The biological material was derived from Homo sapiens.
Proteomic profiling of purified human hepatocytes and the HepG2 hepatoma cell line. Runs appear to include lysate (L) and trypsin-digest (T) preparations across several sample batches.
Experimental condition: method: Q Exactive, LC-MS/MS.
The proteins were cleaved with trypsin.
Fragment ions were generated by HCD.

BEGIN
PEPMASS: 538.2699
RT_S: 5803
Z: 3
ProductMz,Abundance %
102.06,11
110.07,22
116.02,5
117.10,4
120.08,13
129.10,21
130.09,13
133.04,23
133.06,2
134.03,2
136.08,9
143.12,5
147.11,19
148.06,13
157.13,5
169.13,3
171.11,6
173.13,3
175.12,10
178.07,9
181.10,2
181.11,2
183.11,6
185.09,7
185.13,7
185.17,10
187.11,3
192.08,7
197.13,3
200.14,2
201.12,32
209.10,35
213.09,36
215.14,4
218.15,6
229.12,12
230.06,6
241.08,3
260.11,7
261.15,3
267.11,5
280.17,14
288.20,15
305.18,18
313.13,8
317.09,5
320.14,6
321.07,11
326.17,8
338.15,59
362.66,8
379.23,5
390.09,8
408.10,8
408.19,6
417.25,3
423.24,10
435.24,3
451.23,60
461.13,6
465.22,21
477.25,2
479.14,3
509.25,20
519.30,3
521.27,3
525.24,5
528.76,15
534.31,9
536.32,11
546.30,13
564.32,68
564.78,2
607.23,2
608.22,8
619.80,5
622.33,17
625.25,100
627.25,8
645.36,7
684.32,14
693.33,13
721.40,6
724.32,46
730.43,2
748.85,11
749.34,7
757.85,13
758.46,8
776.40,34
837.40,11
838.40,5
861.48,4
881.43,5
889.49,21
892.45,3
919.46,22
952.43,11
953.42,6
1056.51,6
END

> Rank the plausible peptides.
  AHEILPN[+0.9840]LVC[+57.0215]C[+57.0215]SAK | 99%

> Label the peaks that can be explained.
y1 = 147.11, y2 = 218.15, y3 = 305.18, y4 = 465.22, y5 = 625.25, y5 2+ = 313.13, y6 = 724.32, y6 2+ = 362.66, y7 = 837.40, y8 = 952.43, y9 2+ = 525.24, b2 = 209.10, b3 = 338.15, b4 = 451.23, b5 = 564.32, b7 = 776.40, b8 = 889.49, y1-H2O = 129.10, y1-NH3 = 130.09, y2-H2O = 200.14, y2-NH3 = 201.12, y5-H2O = 607.23, y5-NH3 = 608.22, b3-H2O = 320.14, a2 = 181.11, a4 = 423.24, a5 = 536.32, internal PN[+0.9840]-CO = 185.09, internal PN[+0.9840] = 213.09, internal N[+0.9840]L = 229.12, internal VC[+57.0215] = 260.11, internal HE = 267.11, internal C[+57.0215]C[+57.0215] = 321.07, internal LPN[+0.9840] = 326.17, internal C[+57.0215]C[+57.0215]S-H2O = 390.09, internal C[+57.0215]C[+57.0215]S = 408.10, internal C[+57.0215]C[+57.0215]SA = 479.14, immonium E = 102.06, immonium H = 110.07, immonium C(cam) = 133.04

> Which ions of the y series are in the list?
y1, y2, y3, y4, y5, y6, y7, y8 and y9.

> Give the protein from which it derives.
T-complex protein 1 subunit theta (CCT8, P50990), residues 139 to 152.